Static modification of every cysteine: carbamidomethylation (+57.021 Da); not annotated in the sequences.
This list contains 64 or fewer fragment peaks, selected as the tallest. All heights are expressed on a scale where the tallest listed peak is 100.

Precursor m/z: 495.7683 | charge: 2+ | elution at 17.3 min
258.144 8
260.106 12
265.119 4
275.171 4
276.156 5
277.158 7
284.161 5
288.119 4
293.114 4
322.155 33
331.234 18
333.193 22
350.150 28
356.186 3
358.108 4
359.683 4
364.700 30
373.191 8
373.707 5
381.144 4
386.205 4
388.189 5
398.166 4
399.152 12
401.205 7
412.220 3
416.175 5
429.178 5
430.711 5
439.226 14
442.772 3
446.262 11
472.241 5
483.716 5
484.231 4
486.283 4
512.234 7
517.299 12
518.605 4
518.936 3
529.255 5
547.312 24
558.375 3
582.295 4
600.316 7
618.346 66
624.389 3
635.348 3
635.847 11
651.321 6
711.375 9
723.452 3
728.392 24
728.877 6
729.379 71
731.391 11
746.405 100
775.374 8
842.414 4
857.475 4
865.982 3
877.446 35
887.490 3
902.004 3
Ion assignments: 331.23 (y3), 446.26 (y4), 547.31 (y5), 618.35 (y6), 746.41 (y7), 373.71 (y7^2+), 877.45 (y8), 439.23 (y8^2+), 373.19 (b3), 728.39 (y7-18), 729.38 (y7-17), 364.70 (y7-18^2+), 430.71 (y8-17^2+), 260.11 (int. MQ), 288.12 (int. ATD), 401.21 (int. ATDL), 416.18 (int. QATD)
Top hit: LMQATDLAK, probability 99%
Molecular formula: C42H75N11O14S
Monoisotopic mass: 989.5216 Da
Precursor error: +0.5 ppm
Cleavages seen: 6 of 8
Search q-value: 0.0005
Species: Myxococcus xanthus

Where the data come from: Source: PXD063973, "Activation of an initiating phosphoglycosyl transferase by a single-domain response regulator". Biological source: Myxococcus xanthus DK 1622. The study asks how the phosphorylated single-domain response regulator EpsW activates exopolysaccharide biosynthesis in Myxococcus xanthus. It compares whole-cell proteomes of an epsW deletion mutant and wild type, and uses MiniTurbo proximity labelling (mTurbo-EpsW versus an sfGFP-mTurbo control) in wild type, difE and difD difG mutant backgrounds to find EpsW interaction partners. Recorded for this sample: strain: DK1622 background; material: cells. Proteolysis: trypsin. Spectra from Orbitrap Exploris 480, fragmentation method HCD.